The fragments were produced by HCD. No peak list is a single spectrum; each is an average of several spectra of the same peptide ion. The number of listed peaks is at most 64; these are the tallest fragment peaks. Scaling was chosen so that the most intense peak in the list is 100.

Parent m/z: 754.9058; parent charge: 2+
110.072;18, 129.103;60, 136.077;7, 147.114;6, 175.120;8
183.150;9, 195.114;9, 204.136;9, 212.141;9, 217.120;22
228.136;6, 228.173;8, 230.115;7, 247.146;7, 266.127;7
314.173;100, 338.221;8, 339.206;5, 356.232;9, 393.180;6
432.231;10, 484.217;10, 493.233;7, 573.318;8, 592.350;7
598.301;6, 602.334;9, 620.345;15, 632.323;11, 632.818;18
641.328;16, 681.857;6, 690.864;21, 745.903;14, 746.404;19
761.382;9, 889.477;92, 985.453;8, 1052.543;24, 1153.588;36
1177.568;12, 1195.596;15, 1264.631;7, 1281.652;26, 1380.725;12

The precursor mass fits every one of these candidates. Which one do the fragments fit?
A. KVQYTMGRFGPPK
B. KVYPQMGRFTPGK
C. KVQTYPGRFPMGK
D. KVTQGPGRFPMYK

(C)
Matched b and y ions by option: 11 for A, 8 for B, 14 for C and 8 for D.

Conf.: 0.99
What each peak is: y8 at 889.477, y1-H2O at 129.103, y10 at 1153.588, y11 at 1281.652, y9 at 1052.543, y12++ at 690.864, prec-NH3++ at 746.404, y11-NH3++ at 632.818, y11++ at 641.328, b5 at 620.345, prec-H2O++ at 745.903, y12 at 1380.725, y11-H2O++ at 632.323, y4 at 432.231, y2 at 204.136, b5-H2O at 602.334, b3 at 356.232, b3-H2O at 338.221, b2 at 228.173, internal QT at 230.115, y11-NH3 at 1264.631, a5 at 592.350, immonium Y at 136.077, y1 at 147.114, internal QTY at 393.180, b12++ at 681.857, internal VQ at 228.136, b3-NH3 at 339.206